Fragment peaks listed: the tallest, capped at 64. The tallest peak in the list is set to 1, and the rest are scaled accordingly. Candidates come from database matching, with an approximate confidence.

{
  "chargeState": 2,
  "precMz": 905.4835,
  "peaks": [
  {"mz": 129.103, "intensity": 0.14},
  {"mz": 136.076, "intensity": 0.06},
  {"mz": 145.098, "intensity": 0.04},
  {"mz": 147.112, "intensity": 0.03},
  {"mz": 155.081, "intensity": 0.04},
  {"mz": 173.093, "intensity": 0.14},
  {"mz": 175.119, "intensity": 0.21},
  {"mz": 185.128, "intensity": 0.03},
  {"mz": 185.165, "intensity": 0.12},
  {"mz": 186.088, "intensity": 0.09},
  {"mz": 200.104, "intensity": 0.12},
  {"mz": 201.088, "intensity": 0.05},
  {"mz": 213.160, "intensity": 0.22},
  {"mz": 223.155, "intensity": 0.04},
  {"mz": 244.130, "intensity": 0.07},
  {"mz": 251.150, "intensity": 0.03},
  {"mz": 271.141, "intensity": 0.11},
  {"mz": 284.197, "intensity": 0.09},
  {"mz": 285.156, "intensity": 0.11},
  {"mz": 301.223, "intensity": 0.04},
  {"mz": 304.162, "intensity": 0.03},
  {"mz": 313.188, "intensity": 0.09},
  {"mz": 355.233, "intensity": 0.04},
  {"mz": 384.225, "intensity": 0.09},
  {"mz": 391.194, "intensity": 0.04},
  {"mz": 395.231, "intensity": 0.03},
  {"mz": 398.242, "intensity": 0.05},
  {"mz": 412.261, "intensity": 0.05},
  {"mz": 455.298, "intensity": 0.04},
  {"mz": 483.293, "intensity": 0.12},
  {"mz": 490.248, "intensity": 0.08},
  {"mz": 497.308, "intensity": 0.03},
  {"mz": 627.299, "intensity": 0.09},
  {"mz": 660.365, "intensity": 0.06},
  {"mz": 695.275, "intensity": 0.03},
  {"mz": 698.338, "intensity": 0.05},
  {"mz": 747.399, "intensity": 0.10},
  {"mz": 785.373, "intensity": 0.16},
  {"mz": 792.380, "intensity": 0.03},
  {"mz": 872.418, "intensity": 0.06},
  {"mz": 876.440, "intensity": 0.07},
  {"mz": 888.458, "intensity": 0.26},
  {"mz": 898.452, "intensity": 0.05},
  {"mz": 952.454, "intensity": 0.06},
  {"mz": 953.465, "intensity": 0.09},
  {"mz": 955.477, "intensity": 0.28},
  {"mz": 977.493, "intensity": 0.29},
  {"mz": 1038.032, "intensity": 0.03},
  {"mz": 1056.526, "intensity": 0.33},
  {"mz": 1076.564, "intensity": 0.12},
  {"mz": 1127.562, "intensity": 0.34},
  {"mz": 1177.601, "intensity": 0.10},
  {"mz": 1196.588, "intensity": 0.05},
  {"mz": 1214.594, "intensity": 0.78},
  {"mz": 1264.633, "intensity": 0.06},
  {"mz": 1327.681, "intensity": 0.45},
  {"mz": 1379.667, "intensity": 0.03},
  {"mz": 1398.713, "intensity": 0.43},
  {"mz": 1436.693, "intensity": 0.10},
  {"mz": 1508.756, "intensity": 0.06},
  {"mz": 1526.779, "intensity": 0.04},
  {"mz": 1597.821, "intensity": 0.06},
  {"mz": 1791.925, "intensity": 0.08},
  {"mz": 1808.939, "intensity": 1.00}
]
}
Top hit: VLAQALSATGLSAHWER
Reliability: 99%
Other candidates: none
Theoretical neutral mass: 1808.9533 Da
Precursor error: -0.5 ppm
Intensity explained: 59%
Backbone bonds with an ion: 15 of 16
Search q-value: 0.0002
From protein: Uncharacterized protein (SRIMR7_21590, A0ABY3Z8G9)
Order not fixed by the main ion series: V1-L2
Matched peaks:
| m/z | ion |
|---|---|
| 145.098 | int. AT-CO |
| 155.081 | int. AT-H2O |
| 173.093 | int. AT |
| 175.119 | y1 |
| 185.128 | int. LA |
| 185.165 | a2 |
| 200.104 | int. AQ |
| 213.160 | b2 |
| 271.141 | int. AQA |
| 284.197 | b3 |
| 304.162 | y2 |
| 313.188 | int. LAQ |
| 384.225 | int. LAQA |
| 395.231 | b4-NH3 |
| 412.261 | b4 |
| 455.298 | a5 |
| 483.293 | b5 |
| 490.248 | y3 |
| 627.299 | y4 |
| 698.338 | y5 |
| 785.373 | y6 |
| 898.452 | y7 |
| 955.477 | y8 |
| 1056.526 | y9 |
| 1127.562 | y10 |
| 1196.588 | y11-H2O |
| 1214.594 | y11 |
| 1327.681 | y12 |
| 1398.713 | y13 |
| 1508.756 | y14-H2O |
| 1526.779 | y14 |
| 1597.821 | y15 |

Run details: Sample from Streptomyces rimosus subsp. rimosus. Sample details: material: cells. Enzyme: trypsin. Instrument = Q Exactive HF. Fragments with a clear isotope pattern were recalculated as singly charged ions.